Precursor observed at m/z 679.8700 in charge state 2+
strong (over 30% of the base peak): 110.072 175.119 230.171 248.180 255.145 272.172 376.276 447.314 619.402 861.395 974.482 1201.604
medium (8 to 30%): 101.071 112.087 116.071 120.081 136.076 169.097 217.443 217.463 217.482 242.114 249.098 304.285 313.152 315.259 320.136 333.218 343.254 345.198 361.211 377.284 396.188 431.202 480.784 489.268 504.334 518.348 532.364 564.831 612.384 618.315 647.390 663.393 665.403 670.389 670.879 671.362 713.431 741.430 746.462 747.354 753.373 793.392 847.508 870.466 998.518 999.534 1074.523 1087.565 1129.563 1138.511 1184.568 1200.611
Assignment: [TMT6plex]-MQEENLIPR - 99%
Chemical formula: C55[13C]4H100N15[15N]O18S
Monoisotopic mass: 1357.7227 Da
Error: +2.0 ppm
Intensity explained: 40%
Bonds covered: 8 of 8
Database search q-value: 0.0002
Protein: Leucine-rich PPR motif-containing protein, mitochondrial (Lrpprc, Q5SGE0)
Neutral mass: 1357.725 Da
Order not shown by the fragments: none
Assignments:
175.119	y1+
272.172	y2+
612.384	y5+
741.430	y6+
870.466	y7+
998.518	y8+
361.211	b1+
489.268	b2+
618.315	b3+
747.354	b4+
861.395	b5+
974.482	b6+
1087.565	b7+
255.145	y2-NH3+
333.218	a1+
671.362	prec-NH3++
101.071	immonium Q
112.087	immonium R-NH3
230.171	intact tag
Probable co-eluting peptide: [TMT6plex]-M[Oxidation]SESLETDPAITAAK[TMT6plex]/3 at m/z 680.03, with y1+ 376.276, y2+ 447.314, y3+ 518.348, y4+ 619.402, b5+ 793.392, b8+ 1138.511

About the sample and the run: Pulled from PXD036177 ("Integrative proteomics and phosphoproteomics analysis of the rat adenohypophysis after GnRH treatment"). The biological source of the sample is Rattus norvegicus. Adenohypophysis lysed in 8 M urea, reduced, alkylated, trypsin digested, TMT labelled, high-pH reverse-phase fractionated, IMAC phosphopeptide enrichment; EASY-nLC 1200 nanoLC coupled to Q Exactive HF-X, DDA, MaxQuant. Cleaved with trypsin. Ions fragmented via HCD.